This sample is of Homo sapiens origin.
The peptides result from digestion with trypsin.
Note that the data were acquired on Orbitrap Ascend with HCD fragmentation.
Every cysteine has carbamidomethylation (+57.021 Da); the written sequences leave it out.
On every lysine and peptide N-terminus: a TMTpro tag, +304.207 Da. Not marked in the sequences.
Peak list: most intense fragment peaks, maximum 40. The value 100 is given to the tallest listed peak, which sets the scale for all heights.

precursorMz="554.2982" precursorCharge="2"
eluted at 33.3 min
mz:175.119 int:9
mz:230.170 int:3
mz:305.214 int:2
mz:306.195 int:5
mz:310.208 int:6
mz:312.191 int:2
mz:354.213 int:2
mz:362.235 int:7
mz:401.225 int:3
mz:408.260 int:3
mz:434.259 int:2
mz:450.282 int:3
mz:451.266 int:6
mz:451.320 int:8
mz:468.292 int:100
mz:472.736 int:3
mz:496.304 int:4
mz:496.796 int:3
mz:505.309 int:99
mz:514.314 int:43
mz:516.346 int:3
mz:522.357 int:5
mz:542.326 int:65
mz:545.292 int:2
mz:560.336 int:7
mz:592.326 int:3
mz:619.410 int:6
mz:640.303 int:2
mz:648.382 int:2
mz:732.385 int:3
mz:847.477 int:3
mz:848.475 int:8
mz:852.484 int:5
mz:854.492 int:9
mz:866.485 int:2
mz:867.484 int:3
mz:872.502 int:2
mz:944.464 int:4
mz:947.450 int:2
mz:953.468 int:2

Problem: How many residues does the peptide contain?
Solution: Its length is 7 residues.

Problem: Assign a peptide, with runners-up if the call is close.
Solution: {"GPT[+79.9663]PPVR": "85%"}

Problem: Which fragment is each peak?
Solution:
- y4+, 468.292
- prec-H3PO4++, 505.309
- b3-H3PO4+, 542.326
- y1+, 175.119
- b1+, 362.235
- y4-NH3+, 451.266
- y4-H2O+, 450.282
- b3+, 640.303
- y3-NH3+, 354.213
- prec-H2O++, 545.292
- intact tag, 305.214
- y6-H3PO4+, 648.382

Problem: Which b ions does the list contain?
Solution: b1 and b3.

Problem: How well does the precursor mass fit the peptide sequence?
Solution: The deviation from the calculated m/z of 554.2978 is +0.8 ppm.

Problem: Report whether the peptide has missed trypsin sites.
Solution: No, none.

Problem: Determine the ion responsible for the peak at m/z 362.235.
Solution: m/z: 362.235 | Ion: b1+ | Description: the first residue (G), charge 1+